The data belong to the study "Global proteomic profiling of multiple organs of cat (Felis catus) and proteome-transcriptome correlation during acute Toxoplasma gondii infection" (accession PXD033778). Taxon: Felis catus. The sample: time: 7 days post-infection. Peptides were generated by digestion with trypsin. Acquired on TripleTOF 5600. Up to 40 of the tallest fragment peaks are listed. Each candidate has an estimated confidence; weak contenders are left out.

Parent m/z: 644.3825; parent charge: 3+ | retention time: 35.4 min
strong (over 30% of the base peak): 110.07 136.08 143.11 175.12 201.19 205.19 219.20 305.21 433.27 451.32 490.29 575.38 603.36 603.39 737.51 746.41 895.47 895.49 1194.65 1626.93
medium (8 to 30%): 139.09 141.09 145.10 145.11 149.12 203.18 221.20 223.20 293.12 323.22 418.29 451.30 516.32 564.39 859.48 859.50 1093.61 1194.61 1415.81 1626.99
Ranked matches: {"[+304.2054]-K[+304.2054]TSFLTELIDR": "99%"}
Modified residues: an iTRAQ 8-plex tag on the N-terminus and an iTRAQ 8-plex tag on K1
Chemical formula: C73[13C]14H147N21[15N]2O25
Calculated mass: 1930.1349 Da
Mass error: -4.8 ppm
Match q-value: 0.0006
Source protein: non-specific serine/threonine protein kinase (STK25, A0ABI7XKR0)
Residues: 276-286
Ion assignments: y1 = 175.12, y10 = 1194.65, y6 = 746.41, b1 = 737.51, b7 = 1415.81, y7 = 859.48, y4 = 516.32, y9 = 1093.61